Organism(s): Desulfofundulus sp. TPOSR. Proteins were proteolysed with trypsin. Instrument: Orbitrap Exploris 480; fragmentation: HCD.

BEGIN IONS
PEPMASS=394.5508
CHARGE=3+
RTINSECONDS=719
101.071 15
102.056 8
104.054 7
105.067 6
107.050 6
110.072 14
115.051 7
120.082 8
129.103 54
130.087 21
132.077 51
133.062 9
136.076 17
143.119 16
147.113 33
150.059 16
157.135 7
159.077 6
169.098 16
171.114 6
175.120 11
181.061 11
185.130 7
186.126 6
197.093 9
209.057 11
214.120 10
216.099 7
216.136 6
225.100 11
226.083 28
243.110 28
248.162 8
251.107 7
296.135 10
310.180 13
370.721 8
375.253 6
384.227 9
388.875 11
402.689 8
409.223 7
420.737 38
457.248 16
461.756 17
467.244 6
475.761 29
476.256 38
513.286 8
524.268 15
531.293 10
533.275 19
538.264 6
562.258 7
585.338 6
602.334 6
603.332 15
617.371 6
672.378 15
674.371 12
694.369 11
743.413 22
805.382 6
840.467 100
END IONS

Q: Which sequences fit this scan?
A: {"VNQPASKFYK": 0.99}

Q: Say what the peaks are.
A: 101.071 (imm(Q)), 120.082 (imm(F)), 129.103 (y1-H2O), 130.087 (y1-NH3), 136.076 (imm(Y)), 147.113 (y1), 159.077 (int(AS)), 169.098 (int(PA)), 186.126 (a2), 197.093 (b2-NH3), 214.120 (b2), 216.136 (int(SK)), 243.110 (int(NQ)), 310.180 (y2), 384.227 (int(PASK)), 388.875 (precursor-NH3+++), 420.737 (y7++), 457.248 (y3), 475.761 (y8-H2O++), 476.256 (y8-NH3++), 531.293 (int(PASKF)), 533.275 (y9-NH3++), 585.338 (y4), 672.378 (y5), 743.413 (y6), 840.467 (y7)

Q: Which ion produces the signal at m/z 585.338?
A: Peak m/z 585.338 -> y4: the last 4 residues (KFYK), charge 1+.

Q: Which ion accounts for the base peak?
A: Assignment for m/z 840.467: y7, i.e. the last 7 residues (PASKFYK), charge 1+.

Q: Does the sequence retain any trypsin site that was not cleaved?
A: Uncut after K7; total 1.